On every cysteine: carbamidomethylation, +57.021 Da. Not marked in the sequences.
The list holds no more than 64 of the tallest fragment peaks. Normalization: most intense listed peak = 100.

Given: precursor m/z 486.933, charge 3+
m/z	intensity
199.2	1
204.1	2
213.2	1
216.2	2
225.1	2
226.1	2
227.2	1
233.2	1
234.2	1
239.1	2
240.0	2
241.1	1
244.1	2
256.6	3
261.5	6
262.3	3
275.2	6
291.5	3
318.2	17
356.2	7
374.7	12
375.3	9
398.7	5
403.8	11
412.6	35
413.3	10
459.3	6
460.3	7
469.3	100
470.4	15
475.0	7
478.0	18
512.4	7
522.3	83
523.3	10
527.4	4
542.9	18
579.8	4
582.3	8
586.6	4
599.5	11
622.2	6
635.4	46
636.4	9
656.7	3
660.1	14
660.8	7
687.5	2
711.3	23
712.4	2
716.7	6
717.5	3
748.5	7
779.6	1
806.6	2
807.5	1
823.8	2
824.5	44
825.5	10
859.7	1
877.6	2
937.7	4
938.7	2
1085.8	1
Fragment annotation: 239.1 b2, 318.2 y5++, 356.2 b6++, 374.7 y6++, 375.3 y3, 403.8 b7-H2O++, 412.6 b7++, 460.3 b8-H2O++, 469.3 b8++, 522.3 y4, 523.3 y4 iso1, 542.9 b9++, 582.3 b5, 599.5 b10++, 635.4 y5, 636.4 y5 iso1, 711.3 b6, 712.4 b6 iso1, 748.5 y6, 824.5 b7, 825.5 b7 iso1, 937.7 b8, 938.7 b8 iso1
Potential peptides: {"THTLEELIFLDK": "99%"}
Modified residues: none
Elemental formula: C67H107N15O21
Theoretical neutral mass: 1457.7766 Da
Matched intensity: 74%
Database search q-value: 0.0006
From protein: Uncharacterized protein (NWMN_0267, A0A0H3K6P7)
Species: Staphylococcus aureus
Precursor neutral mass: 1457.777 Da
Residues whose order the peaks leave open: T1-H2, T3-E5, D11-K12

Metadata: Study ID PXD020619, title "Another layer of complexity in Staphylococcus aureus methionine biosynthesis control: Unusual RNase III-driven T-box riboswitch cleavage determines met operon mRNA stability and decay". The sample is from Staphylococcus aureus subsp. aureus str. Newman. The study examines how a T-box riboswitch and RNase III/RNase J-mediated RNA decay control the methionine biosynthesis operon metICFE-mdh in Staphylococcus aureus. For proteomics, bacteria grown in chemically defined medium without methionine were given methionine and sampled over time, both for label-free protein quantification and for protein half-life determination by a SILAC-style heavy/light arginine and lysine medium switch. Conditions of this sample: strain: Newman; material: cells; medium: chemically defined medium without methionine; treatment: methionine addition after methionine deprivation; dose: 10 mM methionine. Cleaved with trypsin. Fragment m/z values are accurate only to about 0.5.